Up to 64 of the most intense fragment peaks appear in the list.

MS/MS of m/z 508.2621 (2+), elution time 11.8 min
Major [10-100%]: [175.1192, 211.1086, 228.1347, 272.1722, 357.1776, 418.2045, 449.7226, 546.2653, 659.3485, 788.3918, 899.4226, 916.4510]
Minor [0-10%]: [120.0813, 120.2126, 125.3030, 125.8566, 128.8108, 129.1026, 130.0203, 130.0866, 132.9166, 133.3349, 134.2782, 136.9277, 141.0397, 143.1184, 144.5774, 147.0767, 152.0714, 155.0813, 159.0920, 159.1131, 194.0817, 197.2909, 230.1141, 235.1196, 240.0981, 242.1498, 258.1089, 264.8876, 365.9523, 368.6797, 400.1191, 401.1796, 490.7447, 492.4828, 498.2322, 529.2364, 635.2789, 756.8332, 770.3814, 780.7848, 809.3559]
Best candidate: VQELQNER
Confidence: very high, 99%
Modifications: none
Chemical formula: C41H70N14O16
Calculated monoisotopic mass: 1014.5094 Da
Bonds covered: 6 of 7
From protein: Serine--tRNA ligase (serS, A0A2K8U678)
Order not shown by the fragments: N6-E7
Identified fragments: 788.3918 is y6, 659.3485 is y5, 228.1347 is b2, 546.2653 is y4, 899.4226 is y7-NH3, 449.7226 is y7-H2O 2+, 211.1086 is b2-NH3, 418.2045 is y3, 175.1192 is y1, 357.1776 is b3, 916.4510 is y7, 770.3814 is y6-H2O, 230.1141 is internal QE-CO, 529.2364 is y4-NH3, 401.1796 is y3-NH3, 258.1089 is internal QE, 240.0981 is internal QE-H2O, 242.1498 is internal LQ

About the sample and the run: Species sampled: Candidatus Thiodictyon syntrophicum str. Cad16. The proteins underwent trypsin digestion. MS instrument: Q Exactive | fragmentation: HCD.